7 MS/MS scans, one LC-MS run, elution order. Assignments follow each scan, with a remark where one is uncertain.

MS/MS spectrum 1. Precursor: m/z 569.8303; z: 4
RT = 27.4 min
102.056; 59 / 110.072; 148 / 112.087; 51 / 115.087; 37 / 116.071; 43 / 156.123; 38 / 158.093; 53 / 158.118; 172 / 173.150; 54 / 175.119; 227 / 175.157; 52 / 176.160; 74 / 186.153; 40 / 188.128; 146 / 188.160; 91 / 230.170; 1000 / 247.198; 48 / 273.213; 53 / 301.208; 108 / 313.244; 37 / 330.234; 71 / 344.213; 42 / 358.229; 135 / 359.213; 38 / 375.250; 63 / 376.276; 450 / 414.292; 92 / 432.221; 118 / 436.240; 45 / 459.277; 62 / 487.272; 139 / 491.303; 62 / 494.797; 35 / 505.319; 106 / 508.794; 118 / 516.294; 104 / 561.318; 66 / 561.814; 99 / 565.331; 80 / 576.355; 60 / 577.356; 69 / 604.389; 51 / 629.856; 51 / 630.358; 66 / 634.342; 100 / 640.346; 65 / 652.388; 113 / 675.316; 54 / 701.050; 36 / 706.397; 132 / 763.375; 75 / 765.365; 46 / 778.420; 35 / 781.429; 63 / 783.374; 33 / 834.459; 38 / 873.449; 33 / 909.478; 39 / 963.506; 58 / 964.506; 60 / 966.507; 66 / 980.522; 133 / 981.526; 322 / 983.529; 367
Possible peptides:
1) (+229.16)-NEK(+229.16)GEIEQERIDK(+229.16) at M+1 | tentative
2) (+229.16)-NEK(+229.16)GEIEQERLDK(+229.16) at M+1 | tentative
I/L variants: identical fragment masses.
What each peak is for the first candidate: 102.06 is immonium E; 112.09 is immonium R-NH3; 230.17 is cleaved tag; 344.21 is b(1)+; 376.28 is y(1)+; 491.30 is y(2)+; 508.79 is b(5)++; 565.33 is b(6)++; 604.39 is y(3)+; 629.86 is b(7)++; 630.36 is y(8)++

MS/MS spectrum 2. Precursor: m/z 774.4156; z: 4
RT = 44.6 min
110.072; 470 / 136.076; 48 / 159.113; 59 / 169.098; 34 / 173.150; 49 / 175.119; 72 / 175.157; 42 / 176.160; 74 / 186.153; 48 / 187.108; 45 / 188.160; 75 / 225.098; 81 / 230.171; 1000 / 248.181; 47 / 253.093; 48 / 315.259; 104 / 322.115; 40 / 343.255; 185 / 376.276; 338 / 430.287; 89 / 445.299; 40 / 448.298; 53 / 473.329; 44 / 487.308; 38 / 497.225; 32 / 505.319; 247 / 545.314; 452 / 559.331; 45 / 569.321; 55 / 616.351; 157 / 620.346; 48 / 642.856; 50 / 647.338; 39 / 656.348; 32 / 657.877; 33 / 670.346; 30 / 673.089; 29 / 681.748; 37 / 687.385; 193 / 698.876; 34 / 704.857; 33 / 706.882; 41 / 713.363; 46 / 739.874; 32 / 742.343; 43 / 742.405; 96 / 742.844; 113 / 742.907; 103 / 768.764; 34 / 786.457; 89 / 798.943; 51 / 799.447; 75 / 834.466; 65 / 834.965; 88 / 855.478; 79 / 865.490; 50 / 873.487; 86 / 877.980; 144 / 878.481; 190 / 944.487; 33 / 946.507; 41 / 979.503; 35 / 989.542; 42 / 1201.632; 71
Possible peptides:
1) (+229.16)-ISN(+0.98)AAVSVNDHSALAQFC(+57.02)K(+229.16)DEK(+229.16) at M+2 | good
Mods: a TMT 6/10/11-plex tag on the N-terminus, deamidation on N3, carbamidomethylation on C18, a TMT 6/10/11-plex tag on K19 and a TMT 6/10/11-plex tag on K22 | Monoisotopic mass: 3091.6217 Da
What each peak is: 110.07 is immonium H; 159.11 is internal VS-CO; 169.10 is internal VS-H2O; 187.11 is internal VS; 225.10 is internal HS; 230.17 is cleaved tag; 253.09 is internal DH; 315.26 is a(1)+; 343.26 is b(1)+; 376.28 is y(1)+; 430.29 is b(2)+; 487.31 is y(2)-H2O+; 505.32 is y(2)+; 545.31 is b(3)+; 569.32 is y(5)++; 616.35 is b(4)+; 620.35 is y(3)+; 642.86 is y(6)++; 687.39 is b(5)+; 704.86 is b(12)-NH3++; 706.88 is y(7)++; 713.36 is b(12)++; 739.87 is b(13)-H2O++; 742.41 is y(8)++; 742.91 is y(8)++ M+1; 786.46 is b(6)+; 798.94 is y(9)++; 799.45 is y(9)++ M+1; 834.47 is y(10)++; 834.97 is y(10)++ M+1; 855.48 is b(7)-H2O+; 873.49 is b(7)+; 877.98 is y(11)++; 878.48 is y(11)++ M+1; 946.51 is y(12)++; 1201.63 is b(10)+

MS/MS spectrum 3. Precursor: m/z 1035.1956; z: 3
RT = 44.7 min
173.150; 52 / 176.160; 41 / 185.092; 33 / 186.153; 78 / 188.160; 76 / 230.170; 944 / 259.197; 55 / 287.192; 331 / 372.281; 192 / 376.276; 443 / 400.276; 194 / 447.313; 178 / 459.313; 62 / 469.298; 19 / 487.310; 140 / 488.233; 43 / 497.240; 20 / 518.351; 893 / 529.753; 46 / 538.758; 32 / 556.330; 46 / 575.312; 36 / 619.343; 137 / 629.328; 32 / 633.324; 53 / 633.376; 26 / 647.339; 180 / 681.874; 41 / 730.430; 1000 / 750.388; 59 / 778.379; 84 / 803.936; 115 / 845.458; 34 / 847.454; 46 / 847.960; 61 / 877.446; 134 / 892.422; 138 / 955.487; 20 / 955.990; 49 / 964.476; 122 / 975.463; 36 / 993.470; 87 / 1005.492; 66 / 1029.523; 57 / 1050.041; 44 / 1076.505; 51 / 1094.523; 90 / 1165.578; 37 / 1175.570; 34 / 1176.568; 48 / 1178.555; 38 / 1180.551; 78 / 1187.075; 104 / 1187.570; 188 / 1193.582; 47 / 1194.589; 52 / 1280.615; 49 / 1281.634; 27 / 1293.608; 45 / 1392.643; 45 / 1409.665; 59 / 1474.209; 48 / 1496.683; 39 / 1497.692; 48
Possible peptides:
1) (+229.16)-GISC(+57.02)MNTTVSESPFK(+229.16)C(+57.02)DPDAAK(+229.16) at M+1 | firm
Mods: a TMT 6/10/11-plex tag on the N-terminus, carbamidomethylation on C4, a TMT 6/10/11-plex tag on K15, carbamidomethylation on C16 and a TMT 6/10/11-plex tag on K22 | Monoisotopic mass: 3101.5440 Da
What each peak is: 185.09 is internal SP; 230.17 is cleaved tag; 259.20 is a(1)+; 287.19 is b(1)+; 372.28 is a(2)+; 376.28 is y(1)+; 400.28 is b(2)+; 447.31 is y(2)+; 459.31 is a(3)+; 469.30 is b(3)-H2O+; 487.31 is b(3)+; 518.35 is y(3)+; 619.34 is a(4)+; 629.33 is b(4)-H2O+; 633.32 is internal K(+229.16)C(+57.02)D; 633.38 is y(4)+; 647.34 is b(4)+; 681.87 is y(8)++; 730.43 is y(5)+; 750.39 is a(5)+; 778.38 is b(5)+; 803.94 is y(10)++; 845.46 is y(6)+; 847.45 is y(11)++; 847.96 is y(11)++ M+1; 877.45 is internal PFK(+229.16)C(+57.02)D; 892.42 is b(6)+; 955.49 is y(13)++; 955.99 is y(13)++ M+1; 975.46 is b(7)-H2O+; 993.47 is b(7)+; 1005.49 is y(7)+; 1076.51 is b(8)-H2O+; 1094.52 is b(8)+; 1175.57 is b(9)-H2O+; 1176.57 is b(9)-NH3+; 1178.56 is b(17)-NH3++; 1187.08 is b(17)++; 1187.57 is b(17)++ M+1; 1193.58 is b(9)+; 1194.59 is b(9)+ M+1; 1280.62 is b(10)+; 1392.64 is b(11)-NH3+; 1409.67 is b(11)+; 1496.68 is b(12)+; 1497.69 is b(12)+ M+1

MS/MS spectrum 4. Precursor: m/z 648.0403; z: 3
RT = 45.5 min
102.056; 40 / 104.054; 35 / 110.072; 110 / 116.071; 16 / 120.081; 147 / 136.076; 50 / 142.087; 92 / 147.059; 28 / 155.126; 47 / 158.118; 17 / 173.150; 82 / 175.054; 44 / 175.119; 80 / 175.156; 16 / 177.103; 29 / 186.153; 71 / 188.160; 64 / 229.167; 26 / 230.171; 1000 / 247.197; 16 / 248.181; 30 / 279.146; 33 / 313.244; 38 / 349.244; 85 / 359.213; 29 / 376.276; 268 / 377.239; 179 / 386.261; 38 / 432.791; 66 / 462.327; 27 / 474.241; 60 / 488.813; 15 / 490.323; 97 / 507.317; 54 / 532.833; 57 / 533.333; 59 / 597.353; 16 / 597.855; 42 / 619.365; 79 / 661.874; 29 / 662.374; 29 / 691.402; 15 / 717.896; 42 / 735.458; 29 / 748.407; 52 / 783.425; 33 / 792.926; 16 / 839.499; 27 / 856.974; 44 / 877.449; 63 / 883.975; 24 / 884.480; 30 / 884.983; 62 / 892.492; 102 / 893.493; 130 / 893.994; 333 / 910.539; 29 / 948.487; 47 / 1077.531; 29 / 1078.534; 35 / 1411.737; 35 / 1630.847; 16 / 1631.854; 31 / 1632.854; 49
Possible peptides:
1) (+229.16)-FLEEEAEK(+229.16)MK(+229.16) at M+1 | firm
Mods: a TMT 6/10/11-plex tag on the N-terminus, a TMT 6/10/11-plex tag on K8 and a TMT 6/10/11-plex tag on K10 | Monoisotopic mass: 1940.0897 Da
What each peak is: 102.06 is immonium E; 104.05 is immonium M; 120.08 is immonium F; 230.17 is cleaved tag; 349.24 is a(1)+; 376.28 is y(1)+; 377.24 is b(1)+; 432.79 is y(3)++; 462.33 is a(2)+; 490.32 is b(2)+; 507.32 is y(2)+; 532.83 is y(5)++; 533.33 is y(5)++ M+1; 597.35 is y(6)++; 597.86 is y(6)++ M+1; 619.37 is b(3)+; 661.87 is y(7)++; 662.37 is y(7)++ M+1; 717.90 is b(8)++; 748.41 is b(4)+; 783.43 is b(9)++; 877.45 is b(5)+; 948.49 is b(6)+; 1077.53 is b(7)+; 1078.53 is b(7)+ M+1

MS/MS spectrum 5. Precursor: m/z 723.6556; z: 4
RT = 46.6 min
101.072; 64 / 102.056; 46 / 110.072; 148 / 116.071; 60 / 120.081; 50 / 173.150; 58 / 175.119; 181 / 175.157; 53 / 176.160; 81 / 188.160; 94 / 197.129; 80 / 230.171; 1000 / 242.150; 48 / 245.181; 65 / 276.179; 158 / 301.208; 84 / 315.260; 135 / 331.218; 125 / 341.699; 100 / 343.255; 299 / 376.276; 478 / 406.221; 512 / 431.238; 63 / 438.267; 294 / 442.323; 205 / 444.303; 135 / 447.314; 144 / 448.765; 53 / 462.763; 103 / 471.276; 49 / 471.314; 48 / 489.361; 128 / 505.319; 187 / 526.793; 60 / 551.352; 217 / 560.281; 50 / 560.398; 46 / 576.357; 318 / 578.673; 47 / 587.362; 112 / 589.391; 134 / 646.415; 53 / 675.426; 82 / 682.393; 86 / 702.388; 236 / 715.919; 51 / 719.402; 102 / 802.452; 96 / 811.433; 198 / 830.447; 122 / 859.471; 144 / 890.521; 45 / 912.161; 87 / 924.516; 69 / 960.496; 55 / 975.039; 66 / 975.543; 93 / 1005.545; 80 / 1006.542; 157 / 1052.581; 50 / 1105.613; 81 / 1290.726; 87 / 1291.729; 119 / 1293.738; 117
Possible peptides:
1) (+229.16)-TLE(+14.02)DQLSEVK(+229.16)TK(+229.16)EEEQQR | tentative
What each peak is: 101.07 is immonium Q; 102.06 is immonium E; 175.12 is y(1)+; 230.17 is cleaved tag; 331.22 is b(1)+; 431.24 is y(3)+; 444.30 is b(2)+; 560.28 is y(4)+; 587.36 is b(3)+; 702.39 is b(4)+; 719.40 is precursor-NH3++++; 802.45 is a(5)+; 830.45 is b(5)+; 975.04 is y(12)++; 975.54 is y(12)++ M+1

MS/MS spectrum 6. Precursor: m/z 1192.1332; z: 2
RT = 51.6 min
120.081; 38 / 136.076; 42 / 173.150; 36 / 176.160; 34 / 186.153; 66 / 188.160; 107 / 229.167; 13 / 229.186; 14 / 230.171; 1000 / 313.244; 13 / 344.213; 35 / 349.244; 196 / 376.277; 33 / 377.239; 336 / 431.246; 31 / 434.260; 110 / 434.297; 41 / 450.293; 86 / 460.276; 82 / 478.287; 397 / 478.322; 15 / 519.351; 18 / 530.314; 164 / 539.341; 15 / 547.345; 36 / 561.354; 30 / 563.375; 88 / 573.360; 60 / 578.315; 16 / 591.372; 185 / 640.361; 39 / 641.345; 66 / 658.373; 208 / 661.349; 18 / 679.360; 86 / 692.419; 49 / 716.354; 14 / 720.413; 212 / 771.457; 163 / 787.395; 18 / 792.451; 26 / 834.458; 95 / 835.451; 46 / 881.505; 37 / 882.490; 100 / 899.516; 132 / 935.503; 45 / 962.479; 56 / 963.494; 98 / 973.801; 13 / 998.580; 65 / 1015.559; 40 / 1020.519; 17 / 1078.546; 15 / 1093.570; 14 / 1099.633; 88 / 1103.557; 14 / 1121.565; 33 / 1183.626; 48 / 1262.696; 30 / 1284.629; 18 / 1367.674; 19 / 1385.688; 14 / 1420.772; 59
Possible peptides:
1) (+229.16)-FTIENEGTYTVQIQD(-18.01)GK(+229.16) | good
Mods: a TMT 6/10/11-plex tag on the N-terminus, dehydration on D15 and a TMT 6/10/11-plex tag on K17 | Monoisotopic mass: 2382.2473 Da
What each peak is: 120.08 is immonium F; 136.08 is immonium Y; 230.17 is cleaved tag; 349.24 is a(1)+; 376.28 is y(1)+; 377.24 is b(1)+; 450.29 is a(2)+; 460.28 is b(2)-H2O+; 478.29 is b(2)+; 530.31 is y(3)+; 563.38 is a(3)+; 573.36 is b(3)-H2O+; 591.37 is b(3)+; 640.36 is y(4)-H2O+; 641.35 is y(4)-NH3+; 658.37 is y(4)+; 692.42 is a(4)+; 720.41 is b(4)+; 771.46 is y(5)+; 834.46 is b(5)+; 881.51 is y(6)-H2O+; 882.49 is y(6)-NH3+; 899.52 is y(6)+; 935.50 is a(6)+; 963.49 is b(6)+; 998.58 is y(7)+; 1020.52 is b(7)+; 1093.57 is a(8)+; 1099.63 is y(8)+; 1103.56 is b(8)-H2O+; 1121.57 is b(8)+; 1183.63 is precursor-NH3++; 1262.70 is y(9)+; 1284.63 is b(9)+; 1367.67 is b(10)-H2O+; 1385.69 is b(10)+; 1420.77 is y(11)+

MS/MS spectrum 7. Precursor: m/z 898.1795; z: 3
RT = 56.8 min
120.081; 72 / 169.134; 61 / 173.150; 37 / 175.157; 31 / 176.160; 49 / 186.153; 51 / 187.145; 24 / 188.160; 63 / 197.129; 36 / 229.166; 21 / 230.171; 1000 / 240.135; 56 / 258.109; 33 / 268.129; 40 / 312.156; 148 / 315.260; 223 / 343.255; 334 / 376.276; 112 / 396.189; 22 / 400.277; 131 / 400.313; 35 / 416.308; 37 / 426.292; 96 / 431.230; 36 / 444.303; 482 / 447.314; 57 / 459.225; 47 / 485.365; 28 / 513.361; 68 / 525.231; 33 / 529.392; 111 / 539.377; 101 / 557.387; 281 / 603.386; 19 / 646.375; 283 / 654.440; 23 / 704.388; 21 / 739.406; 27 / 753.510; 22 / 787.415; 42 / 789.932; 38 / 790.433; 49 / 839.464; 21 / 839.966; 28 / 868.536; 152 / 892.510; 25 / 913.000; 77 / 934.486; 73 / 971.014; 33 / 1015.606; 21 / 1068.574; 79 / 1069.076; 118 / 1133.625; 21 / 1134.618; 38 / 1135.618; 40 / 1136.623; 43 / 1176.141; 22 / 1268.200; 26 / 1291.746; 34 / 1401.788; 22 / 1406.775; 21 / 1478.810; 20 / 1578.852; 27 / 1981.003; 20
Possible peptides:
1) (+229.16)-ITLPVDFVTADK(+229.16)FD(-18.01)ENAK(+229.16) | fair
2) (+229.16)-ITLPVDFVTADK(+229.16)FDE(-18.01)NAK(+229.16) | speculative
The site of the modification is ambiguous.
What each peak is for the first candidate: 120.08 is immonium F; 169.13 is internal PV-CO; 197.13 is internal PV; 230.17 is cleaved tag; 312.16 is internal PVD; 315.26 is a(1)+; 343.26 is b(1)+; 376.28 is y(1)+; 416.31 is a(2)+; 426.29 is b(2)-H2O+; 444.30 is b(2)+; 447.31 is y(2)+; 459.23 is internal PVDF; 529.39 is a(3)+; 539.38 is b(3)-H2O+; 557.39 is b(3)+; 646.38 is y(7)++; 654.44 is b(4)+; 739.41 is y(9)++; 753.51 is b(5)+; 787.42 is y(5)+; 789.93 is y(10)++; 790.43 is y(10)++ M+1; 839.46 is y(11)++; 839.97 is y(11)++ M+1; 868.54 is b(6)+; 892.51 is precursor-NH3+++; 913.00 is y(12)++; 934.49 is y(6)+; 1015.61 is b(7)+; 1068.57 is y(15)++; 1069.08 is y(15)++ M+1; 1291.75 is y(7)+; 1401.79 is b(11)+; 1406.78 is y(8)+; 1578.85 is y(10)+

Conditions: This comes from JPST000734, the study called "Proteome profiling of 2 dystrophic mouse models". The sample under study is from Mus musculus. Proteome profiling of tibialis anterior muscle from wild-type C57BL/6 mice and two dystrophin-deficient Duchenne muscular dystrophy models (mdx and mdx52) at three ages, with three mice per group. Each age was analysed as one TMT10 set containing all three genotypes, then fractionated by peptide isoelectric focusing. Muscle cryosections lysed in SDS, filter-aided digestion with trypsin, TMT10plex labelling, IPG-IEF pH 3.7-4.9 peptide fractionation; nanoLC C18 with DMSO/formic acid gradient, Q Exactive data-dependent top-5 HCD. Sample conditions: strain: C57BL/6 background; material: tibialis anterior muscle; health: mixed: healthy and Duchenne muscular dystrophy models; time: 16 weeks of age; multiplexed genotypes: wild type, mdx, mdx52 (3 mice each); fraction: IEF fraction 55. Proteins were proteolysed with trypsin. For these measurements the instrument was Q Exactive and fragmentation was done by HCD.